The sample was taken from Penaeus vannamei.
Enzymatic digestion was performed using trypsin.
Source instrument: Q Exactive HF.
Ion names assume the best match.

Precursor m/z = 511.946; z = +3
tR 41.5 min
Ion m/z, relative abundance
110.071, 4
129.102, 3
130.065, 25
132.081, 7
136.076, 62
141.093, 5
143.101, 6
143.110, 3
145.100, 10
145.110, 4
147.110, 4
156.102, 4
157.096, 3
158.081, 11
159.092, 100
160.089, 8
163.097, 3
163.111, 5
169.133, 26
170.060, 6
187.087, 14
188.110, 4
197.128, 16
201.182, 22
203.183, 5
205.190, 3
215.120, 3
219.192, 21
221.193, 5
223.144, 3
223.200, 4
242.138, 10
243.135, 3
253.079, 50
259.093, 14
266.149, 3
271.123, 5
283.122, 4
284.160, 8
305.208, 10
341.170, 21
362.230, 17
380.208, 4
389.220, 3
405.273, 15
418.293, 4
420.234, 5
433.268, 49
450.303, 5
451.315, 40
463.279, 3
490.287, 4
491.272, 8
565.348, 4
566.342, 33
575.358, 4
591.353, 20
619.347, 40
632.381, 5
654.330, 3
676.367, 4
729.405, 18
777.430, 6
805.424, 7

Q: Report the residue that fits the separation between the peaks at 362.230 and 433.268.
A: The match is alanine (A): gap 71.038, residue mass 71.037.

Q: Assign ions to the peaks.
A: 451.315: y(1) +K[+304.2054], 566.342: y(2) +D, 729.405: y(3) +Y, 362.230: b(1) +[+304.2054]-G, 433.268: b(2) +A, 619.347: b(3) +W, 805.424: b(4) +W, 405.273: a(2), 591.353: a(3), 777.430: a(4), 136.076: immonium Y, 159.092: immonium W, 305.208: cleaved tag

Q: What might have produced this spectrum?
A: [+304.2054]-GAWWYDK[+304.2054]
Confidence: 98%
Runners-up: -

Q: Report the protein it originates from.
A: FreD (C7M84_003608, A0A423TMP9), residues 263 to 269; it is shared, with other genes numbering 2.

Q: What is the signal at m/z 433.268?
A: m/z 433.268 = b(2); the first 2 residues (GA), charge 1+.

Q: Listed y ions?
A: y1, y2 and y3.